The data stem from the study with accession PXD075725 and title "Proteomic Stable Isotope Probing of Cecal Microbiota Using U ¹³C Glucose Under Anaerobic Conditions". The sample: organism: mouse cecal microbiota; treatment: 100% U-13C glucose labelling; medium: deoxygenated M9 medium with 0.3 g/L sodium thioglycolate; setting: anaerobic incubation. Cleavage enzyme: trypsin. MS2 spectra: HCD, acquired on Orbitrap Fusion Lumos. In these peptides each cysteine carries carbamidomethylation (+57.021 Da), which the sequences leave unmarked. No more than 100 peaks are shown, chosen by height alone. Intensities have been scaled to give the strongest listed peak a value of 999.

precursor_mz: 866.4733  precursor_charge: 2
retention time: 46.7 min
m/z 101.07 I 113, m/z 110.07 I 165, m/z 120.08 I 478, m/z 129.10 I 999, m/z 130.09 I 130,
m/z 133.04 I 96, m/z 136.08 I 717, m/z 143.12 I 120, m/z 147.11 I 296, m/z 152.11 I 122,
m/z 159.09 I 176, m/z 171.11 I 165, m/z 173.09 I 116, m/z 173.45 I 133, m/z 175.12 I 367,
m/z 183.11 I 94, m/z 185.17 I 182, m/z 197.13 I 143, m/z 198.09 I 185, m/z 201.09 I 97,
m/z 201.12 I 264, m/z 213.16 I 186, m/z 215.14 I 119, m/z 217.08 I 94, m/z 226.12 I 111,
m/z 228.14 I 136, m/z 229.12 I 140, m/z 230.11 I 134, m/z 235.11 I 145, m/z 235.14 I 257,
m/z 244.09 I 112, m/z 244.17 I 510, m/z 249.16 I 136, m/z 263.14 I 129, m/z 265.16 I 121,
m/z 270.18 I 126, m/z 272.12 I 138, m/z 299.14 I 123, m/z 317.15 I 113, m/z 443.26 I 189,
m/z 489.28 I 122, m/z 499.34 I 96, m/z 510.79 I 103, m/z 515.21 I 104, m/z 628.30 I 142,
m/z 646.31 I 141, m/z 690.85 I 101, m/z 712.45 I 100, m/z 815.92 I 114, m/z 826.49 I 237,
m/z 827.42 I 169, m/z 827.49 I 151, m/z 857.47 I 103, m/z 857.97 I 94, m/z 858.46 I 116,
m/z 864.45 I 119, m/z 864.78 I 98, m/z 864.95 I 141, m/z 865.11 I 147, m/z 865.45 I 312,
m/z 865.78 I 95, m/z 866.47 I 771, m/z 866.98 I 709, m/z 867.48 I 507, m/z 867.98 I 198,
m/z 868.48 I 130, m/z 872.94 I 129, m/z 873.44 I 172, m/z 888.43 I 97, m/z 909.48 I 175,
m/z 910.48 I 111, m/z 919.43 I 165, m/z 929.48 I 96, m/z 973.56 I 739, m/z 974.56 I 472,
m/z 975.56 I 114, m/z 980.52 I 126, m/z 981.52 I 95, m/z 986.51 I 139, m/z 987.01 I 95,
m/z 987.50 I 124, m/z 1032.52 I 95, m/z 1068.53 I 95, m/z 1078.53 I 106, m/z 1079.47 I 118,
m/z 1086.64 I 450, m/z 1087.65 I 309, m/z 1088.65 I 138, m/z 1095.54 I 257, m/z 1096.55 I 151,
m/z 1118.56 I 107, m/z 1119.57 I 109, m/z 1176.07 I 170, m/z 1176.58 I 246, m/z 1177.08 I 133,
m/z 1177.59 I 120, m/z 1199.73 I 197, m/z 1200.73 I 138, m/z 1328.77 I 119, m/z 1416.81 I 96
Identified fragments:
120.08,Imm-F
129.10,y1-18
130.09,y1-17
147.11,y1
198.09,b3-18
244.17,y2
299.14,b4-18
317.15,b4
499.34,y4
515.21,b6-18
628.30,b7-18
646.31,b7
712.45,y6
826.49,y7
827.49,y7 13C
857.47,parent-18(2+)
857.97,parent-18(2+) 13C
858.46,parent-18(2+) 13C2
866.47,parent(2+)
866.98,parent(2+) 13C
867.48,parent(2+) 13C2
867.98,parent(2+) 13C3
973.56,y8
974.56,y8 13C
975.56,y8 13C2
1086.64,y9
1087.65,y9 13C
1088.65,y9 13C2
1199.73,y10
1200.73,y10 13C
1328.77,y11
Putative IDs:
* GSATSELIFNNVRVPK (0.99)
Modifications: none
Theoretical neutral mass: 1730.9315 Da
Precursor mass error: +0.3 ppm
Backbone bonds with an ion: 10 of 15
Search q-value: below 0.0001
Observed mass: 1730.932 Da
Order taken from the database: G1-T4, N11-V12, R13-V14